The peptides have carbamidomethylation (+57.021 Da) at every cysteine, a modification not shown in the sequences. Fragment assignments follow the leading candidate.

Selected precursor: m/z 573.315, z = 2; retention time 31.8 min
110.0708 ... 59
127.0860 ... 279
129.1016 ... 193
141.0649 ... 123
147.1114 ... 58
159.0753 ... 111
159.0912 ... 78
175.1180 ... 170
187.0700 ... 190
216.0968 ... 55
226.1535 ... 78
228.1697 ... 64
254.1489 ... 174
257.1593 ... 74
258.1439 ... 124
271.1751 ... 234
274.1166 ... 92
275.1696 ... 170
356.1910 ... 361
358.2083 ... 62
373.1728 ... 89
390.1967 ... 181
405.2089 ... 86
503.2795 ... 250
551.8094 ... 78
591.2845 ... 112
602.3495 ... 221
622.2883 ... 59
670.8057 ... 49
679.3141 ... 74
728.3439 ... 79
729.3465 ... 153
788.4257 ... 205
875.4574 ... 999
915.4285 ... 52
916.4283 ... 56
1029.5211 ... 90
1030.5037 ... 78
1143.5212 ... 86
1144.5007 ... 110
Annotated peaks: y1 = 147.1114; y2 = 275.1696; y3 = 390.1967; y4 = 503.2795; y5 = 602.3495; y6 = 788.4257; y7 = 875.4574; b2 = 271.1751; b3 = 358.2083; y1-H2O = 129.1016; y2-H2O = 257.1593; y2-NH3 = 258.1439; y3-NH3 = 373.1728; y8-NH3 = 1029.5211; b2-NH3 = 254.1489; internal SW = 274.1166; imm(W) = 159.0912
Proposed peptides:
1) VK(carb)SWVIDQK	highly likely
Modified residues: carbamylation on K2
Elemental formula: C52H84N14O15
Calculated monoisotopic mass: 1144.6241 Da
Intensity explained: 56%
Protein match: Obg-like ATPase 1 (OLA1, Q9NTK5)
Location: 189-197
Protein's organism: Homo sapiens
Measured neutral mass: 1144.615 Da
Residues the ladder does not order: V1-K2

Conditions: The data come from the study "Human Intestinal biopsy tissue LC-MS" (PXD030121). The sample was sourced from Homo sapiens. Proteomic analysis of colon biopsy tissue from ulcerative colitis patients, comparing responders and non-responders to infliximab, and severe versus mild disease without infliximab history. The aim is to identify candidate drug targets and predictors of non-response to infliximab. Recorded for this sample: material: colon biopsy tissue; clinical group: severe ulcerative colitis; treatment: none (no infliximab history). The digestion used trypsin. Note that the data were acquired on Orbitrap Exploris 480 with HCD fragmentation.